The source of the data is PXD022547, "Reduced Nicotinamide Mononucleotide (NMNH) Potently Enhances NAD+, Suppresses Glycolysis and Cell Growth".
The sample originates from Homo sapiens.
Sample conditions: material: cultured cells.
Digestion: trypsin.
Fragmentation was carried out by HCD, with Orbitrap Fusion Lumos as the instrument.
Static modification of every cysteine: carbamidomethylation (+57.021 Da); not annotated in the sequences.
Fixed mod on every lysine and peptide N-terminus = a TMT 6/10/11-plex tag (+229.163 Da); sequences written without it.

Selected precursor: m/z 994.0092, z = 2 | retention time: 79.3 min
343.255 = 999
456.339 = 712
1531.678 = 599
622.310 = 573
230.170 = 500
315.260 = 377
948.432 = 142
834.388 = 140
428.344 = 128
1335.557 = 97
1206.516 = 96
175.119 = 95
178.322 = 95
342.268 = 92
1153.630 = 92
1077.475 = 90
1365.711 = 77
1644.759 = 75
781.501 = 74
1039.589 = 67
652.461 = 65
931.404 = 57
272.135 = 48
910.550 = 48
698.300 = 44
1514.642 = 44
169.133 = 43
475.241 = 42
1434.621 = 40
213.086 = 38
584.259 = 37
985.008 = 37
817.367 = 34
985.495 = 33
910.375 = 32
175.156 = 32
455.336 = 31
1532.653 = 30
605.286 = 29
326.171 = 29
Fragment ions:
175.119,y1
475.241,y3
622.310,y4
834.388,y6
948.432,y7
1077.475,y8
1206.516,y9
1335.557,y10
1434.621,y11
1531.678,y12
1644.759,y13
343.255,b1
456.339,b2
652.461,b4
781.501,b5
910.550,b6
1039.589,b7
1153.630,b8
1365.711,b10
272.135,y2-NH3
605.286,y4-NH3
817.367,y6-NH3
931.404,y7-NH3
1514.642,y12-NH3
315.260,a1
428.344,a2
985.008,precursor-H2O^2+
985.495,precursor-NH3^2+
213.086,internal PD
326.171,internal PVE
584.259,internal PVEEE
698.300,internal PVEEEN
230.170,cleaved tag
Plausible peptides:
1. IIPVEEENPDFWNR (99%)
Precursor error: -0.6 ppm
Cleavages seen: 11 of 13
Neutral mass: 1986.004 Da
Stretches of unproven order: P9-D10, W12-N13